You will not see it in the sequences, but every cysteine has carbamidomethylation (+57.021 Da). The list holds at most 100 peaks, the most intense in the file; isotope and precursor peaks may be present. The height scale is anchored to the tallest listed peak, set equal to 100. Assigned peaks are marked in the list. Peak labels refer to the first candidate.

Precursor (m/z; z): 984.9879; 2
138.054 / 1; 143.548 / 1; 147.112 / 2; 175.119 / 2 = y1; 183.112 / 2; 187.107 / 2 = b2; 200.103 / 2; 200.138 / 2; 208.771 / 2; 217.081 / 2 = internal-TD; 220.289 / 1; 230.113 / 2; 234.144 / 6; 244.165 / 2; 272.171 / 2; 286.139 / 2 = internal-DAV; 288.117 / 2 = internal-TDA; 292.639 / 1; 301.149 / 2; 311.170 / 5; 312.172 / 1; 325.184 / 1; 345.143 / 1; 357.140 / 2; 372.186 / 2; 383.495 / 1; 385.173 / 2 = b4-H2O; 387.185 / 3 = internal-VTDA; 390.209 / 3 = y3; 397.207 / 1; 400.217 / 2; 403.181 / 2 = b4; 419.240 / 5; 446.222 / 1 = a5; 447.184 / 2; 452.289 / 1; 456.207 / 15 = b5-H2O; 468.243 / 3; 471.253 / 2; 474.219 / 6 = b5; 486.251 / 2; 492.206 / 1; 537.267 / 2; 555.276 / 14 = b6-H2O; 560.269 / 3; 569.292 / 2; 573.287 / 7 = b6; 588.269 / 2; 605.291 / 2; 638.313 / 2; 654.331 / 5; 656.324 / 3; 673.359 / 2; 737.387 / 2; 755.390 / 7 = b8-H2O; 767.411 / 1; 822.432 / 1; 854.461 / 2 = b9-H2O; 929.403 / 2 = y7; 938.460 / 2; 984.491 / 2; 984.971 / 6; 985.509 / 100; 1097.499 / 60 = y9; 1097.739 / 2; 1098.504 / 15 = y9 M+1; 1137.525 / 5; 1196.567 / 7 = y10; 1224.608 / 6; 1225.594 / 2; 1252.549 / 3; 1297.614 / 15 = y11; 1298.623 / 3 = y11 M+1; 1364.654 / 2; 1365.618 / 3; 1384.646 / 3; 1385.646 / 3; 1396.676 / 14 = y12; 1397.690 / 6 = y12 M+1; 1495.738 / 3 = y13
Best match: SVTDAVVTVPAYFNDSQR [0.99]
PTMs: none; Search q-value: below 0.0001; Precursor neutral mass: 1967.961 Da

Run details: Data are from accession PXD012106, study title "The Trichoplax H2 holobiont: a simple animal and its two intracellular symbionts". Organism: Trichoplax sp. H2. Sample conditions: material: whole animals. The protease used was trypsin. Spectra were acquired by HCD fragmentation; the instrument was Q Exactive.